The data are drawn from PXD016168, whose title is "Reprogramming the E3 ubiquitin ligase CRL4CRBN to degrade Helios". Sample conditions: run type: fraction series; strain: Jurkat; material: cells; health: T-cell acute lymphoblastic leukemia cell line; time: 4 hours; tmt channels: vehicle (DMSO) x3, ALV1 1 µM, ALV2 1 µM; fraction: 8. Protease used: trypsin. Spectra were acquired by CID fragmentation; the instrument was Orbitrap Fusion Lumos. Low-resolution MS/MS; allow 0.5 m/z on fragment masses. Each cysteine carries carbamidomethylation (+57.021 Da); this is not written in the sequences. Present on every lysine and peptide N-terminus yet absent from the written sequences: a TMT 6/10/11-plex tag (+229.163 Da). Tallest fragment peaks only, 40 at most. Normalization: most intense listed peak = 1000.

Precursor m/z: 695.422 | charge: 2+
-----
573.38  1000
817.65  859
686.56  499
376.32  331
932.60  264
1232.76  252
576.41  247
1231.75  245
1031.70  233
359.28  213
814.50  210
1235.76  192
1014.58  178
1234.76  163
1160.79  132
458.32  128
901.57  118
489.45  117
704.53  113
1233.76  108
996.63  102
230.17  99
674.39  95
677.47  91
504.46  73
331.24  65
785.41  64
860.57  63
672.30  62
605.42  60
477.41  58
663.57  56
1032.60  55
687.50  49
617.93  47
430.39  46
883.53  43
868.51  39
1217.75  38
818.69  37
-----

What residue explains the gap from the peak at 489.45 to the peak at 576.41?
Difference 86.96, in line with serine (S) (residue mass 87.03).

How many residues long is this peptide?
Number of residues: 8.

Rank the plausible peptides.
  EVDLQSLK | 99%

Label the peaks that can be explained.
y1: 376.32
y2: 489.45
y3: 576.41
y4: 704.53
y5: 817.65
y6: 932.60
y7: 1031.70
b1: 359.28
b2: 458.32
b3: 573.38
b5: 814.50
b6: 901.57
b7: 1014.58
b6-H2O: 883.53
b7-H2O: 996.63
a1: 331.24
a2: 430.39
precursor-H2O++: 686.56
y5 isotope: 818.69
y7 isotope: 1032.60

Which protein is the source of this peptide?
KAT8 regulatory NSL complex subunit 1 (KANSL1, Q7Z3B3), residues 892 to 899.